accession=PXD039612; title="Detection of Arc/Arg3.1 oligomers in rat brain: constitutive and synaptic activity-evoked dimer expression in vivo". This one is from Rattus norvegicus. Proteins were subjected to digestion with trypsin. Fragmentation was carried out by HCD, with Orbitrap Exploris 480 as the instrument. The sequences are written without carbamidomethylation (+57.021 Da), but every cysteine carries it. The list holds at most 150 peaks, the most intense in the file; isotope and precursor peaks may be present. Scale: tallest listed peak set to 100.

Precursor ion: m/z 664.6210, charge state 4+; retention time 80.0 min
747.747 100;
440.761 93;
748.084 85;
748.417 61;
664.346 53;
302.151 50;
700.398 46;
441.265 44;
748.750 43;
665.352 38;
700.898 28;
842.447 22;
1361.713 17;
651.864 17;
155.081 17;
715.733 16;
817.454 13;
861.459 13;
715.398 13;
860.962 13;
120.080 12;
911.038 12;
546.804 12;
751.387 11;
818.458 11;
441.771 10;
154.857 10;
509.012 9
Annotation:
- 440.761: y8++
- 546.804: y10++
- 651.864: y12++
- 700.398: y13++
- 817.454: y15++
- 860.962: y16++
- 715.398: y20+++
- 747.747: y21+++
- 155.081: b2
- 302.151: b3
- 120.080: immonium F
- 441.265: y8++ isotope
- 700.898: y13++ isotope
- 715.733: y20+++ isotope
- 748.084: y21+++ isotope
- 748.417: y21+++ 2nd isotope
- 748.750: y21+++ 3rd isotope
- 861.459: y16++ isotope
What it could be:
- PGFLPPLNVSPHPPIPDIRPQPGGR (prob. 0.90)
Modified residues: none; Formula: C123H191N35O31; Mass error: +3.9 ppm; Share of listed intensity explained: 78%; Species: Rattus norvegicus; Measured neutral mass: 2654.455 Da